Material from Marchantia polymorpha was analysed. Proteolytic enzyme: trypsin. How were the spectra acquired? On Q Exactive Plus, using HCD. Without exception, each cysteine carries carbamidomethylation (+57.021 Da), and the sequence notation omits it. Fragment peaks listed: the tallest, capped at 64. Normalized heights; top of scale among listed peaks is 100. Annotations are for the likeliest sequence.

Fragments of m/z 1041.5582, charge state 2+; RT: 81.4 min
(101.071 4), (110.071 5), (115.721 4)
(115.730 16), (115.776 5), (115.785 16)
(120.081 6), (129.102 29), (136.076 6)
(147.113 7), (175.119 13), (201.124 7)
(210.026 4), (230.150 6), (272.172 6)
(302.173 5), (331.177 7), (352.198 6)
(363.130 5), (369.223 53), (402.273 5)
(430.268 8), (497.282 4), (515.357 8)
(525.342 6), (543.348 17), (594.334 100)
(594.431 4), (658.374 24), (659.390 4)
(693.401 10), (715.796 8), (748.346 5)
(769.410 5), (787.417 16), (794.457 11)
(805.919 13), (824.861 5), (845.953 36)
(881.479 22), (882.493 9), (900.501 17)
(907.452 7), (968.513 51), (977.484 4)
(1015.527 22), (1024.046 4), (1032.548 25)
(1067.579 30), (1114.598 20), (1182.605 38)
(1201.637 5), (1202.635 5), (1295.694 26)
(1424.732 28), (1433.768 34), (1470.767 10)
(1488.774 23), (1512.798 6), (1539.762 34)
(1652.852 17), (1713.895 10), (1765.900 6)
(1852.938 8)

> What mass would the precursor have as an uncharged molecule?
2081.102 Da, found by subtracting 1.00728 from the m/z and multiplying the difference by 2.

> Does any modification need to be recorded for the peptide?
Modifications to report: none.

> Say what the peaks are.
y1+ at 175.119; y2+ at 272.172; y3+ at 369.223; y4+ at 497.282; y5+ at 594.334; y6+ at 693.401; y7+ at 794.457; y8+ at 881.479; y9+ at 968.513; y10+ at 1067.579; y11+ at 1182.605; y12+ at 1295.694; y13+ at 1424.732; y14+ at 1539.762; y15+ at 1652.852; b2+ at 230.150; b4+ at 430.268; b5+ at 543.348; b6+ at 658.374; b7+ at 787.417; b8+ at 900.501; b9+ at 1015.527; b10+ at 1114.598; b11+ at 1201.637; b14+ at 1488.774; b16+ at 1713.895; y3-NH3+ at 352.198; b5-H2O+ at 525.342; b7-H2O+ at 769.410; b8-H2O+ at 882.493; b14-H2O+ at 1470.767; a4+ at 402.273; a5+ at 515.357; prec-H2O++ at 1032.548; int(SL) at 201.124; int(TSL) at 302.173; imm Q at 101.071; b11+ iso1 at 1202.635

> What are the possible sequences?
1. KTSLLDELDVSSTVPQPPR: 99%

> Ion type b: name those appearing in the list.
b2, b4, b5, b6, b7, b8, b9, b10, b11, b14 and b16.

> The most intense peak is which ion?
The ion y5+ accounts for m/z 594.334: the last 5 residues (PQPPR), charge 1+.